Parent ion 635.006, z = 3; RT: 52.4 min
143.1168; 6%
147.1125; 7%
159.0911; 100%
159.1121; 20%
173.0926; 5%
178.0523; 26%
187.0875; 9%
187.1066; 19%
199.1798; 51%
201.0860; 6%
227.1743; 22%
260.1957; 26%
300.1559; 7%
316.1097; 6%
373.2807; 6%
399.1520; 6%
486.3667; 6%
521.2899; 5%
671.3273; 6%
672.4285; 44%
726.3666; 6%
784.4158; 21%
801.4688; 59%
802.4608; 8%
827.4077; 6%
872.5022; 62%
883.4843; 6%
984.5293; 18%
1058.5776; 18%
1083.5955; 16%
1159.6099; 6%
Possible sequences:
- ILTTADETWAEGELILK (confidence 0.99)
Calculated monoisotopic mass: 1901.9986 Da
Share of listed intensity explained: 72%
Bonds covered: 9 of 16
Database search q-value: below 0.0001
Source protein: Alanine dehydrogenase (RAM_40805, A0A9R0P5D0)
Protein positions: 57-73
Organism: Amycolatopsis mediterranei
Neutral mass: 1901.996 Da
Fragment matches: 147.1125 (y_1+), 159.0911 (immonium W), 173.0926 (int(TA)), 199.1798 (a_2+), 201.0860 (int(AE)), 227.1743 (b_2+), 260.1957 (y_2+), 300.1559 (int(GEL)), 373.2807 (y_3+), 486.3667 (y_4+), 521.2899 (y_9-NH3++), 672.4285 (y_6+), 726.3666 (b_7-H2O+), 801.4688 (y_7+), 827.4077 (b_8-H2O+), 872.5022 (y_8+), 1058.5776 (y_9+)

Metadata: Material from Amycolatopsis mediterranei S699 was analysed. Experimental condition: material: cells. Proteolysis was carried out with trypsin. Note that the instrument was Q Exactive.